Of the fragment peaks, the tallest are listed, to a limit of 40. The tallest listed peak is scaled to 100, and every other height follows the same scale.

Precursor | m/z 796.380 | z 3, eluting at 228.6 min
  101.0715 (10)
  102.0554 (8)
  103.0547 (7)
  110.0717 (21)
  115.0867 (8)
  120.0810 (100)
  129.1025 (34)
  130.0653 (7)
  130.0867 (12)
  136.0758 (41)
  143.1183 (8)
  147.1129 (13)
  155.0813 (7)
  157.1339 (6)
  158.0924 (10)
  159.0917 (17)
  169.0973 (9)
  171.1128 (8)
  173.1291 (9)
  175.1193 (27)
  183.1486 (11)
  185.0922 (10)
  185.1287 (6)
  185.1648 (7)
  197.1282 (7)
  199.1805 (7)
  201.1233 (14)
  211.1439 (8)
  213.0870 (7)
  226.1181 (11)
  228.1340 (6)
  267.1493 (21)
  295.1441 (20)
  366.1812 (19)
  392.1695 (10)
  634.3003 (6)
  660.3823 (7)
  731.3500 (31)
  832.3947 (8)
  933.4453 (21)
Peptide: FFAFWGQDINNLTTPLEC[Carbamidomethyl]GR isolated at M+1
Confidence in the match: 0.60
Next best: FFAFWGQDIN[Deamidated]NLTTPLEC[Carbamidomethyl]GR - 0.15; FFAFWGQDINN[Deamidated]LTTPLEC[Carbamidomethyl]GR - 0.10; FFAFWGQ[Deamidated]DINNLTTPLEC[Carbamidomethyl]GR - 0.05
From protein: Pyruvate dehydrogenase phosphatase regulatory subunit, mitochondrial (PDPR, Q8NCN5)
Residues: 718-737
Protein's organism: Homo sapiens
Measured neutral mass: 2386.118 Da (M+1 peak)
Matched peaks, assuming the first:
  101.0715 (10) [Q immonium]
  102.0554 (8) [E immonium]
  103.0547 (7) [?]
  110.0717 (21) [?]
  115.0867 (8) [?]
  120.0810 (100) [F immonium]
  129.1025 (34) [?]
  130.0653 (7) [?]
  130.0867 (12) [?]
  136.0758 (41) [?]
  143.1183 (8) [?]
  147.1129 (13) [?]
  155.0813 (7) [?]
  157.1339 (6) [?]
  158.0924 (10) [y1-NH3]
  159.0917 (17) [W immonium]
  169.0973 (9) [?]
  171.1128 (8) [?]
  173.1291 (9) [?]
  175.1193 (27) [y1]
  183.1486 (11) [internal PL-CO]
  185.0922 (10) [?]
  185.1287 (6) [?]
  185.1648 (7) [?]
  197.1282 (7) [?]
  199.1805 (7) [?]
  201.1233 (14) [?]
  211.1439 (8) [internal PL]
  213.0870 (7) [?]
  226.1181 (11) [?]
  228.1340 (6) [internal IN]
  267.1493 (21) [a2]
  295.1441 (20) [b2]
  366.1812 (19) [b3]
  392.1695 (10) [y3]
  634.3003 (6) [y5]
  660.3823 (7) [?]
  731.3500 (31) [y6]
  832.3947 (8) [y7]
  933.4453 (21) [y8]

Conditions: Species sampled: Homo sapiens. enzyme=trypsin. Spectra were acquired by HCD fragmentation.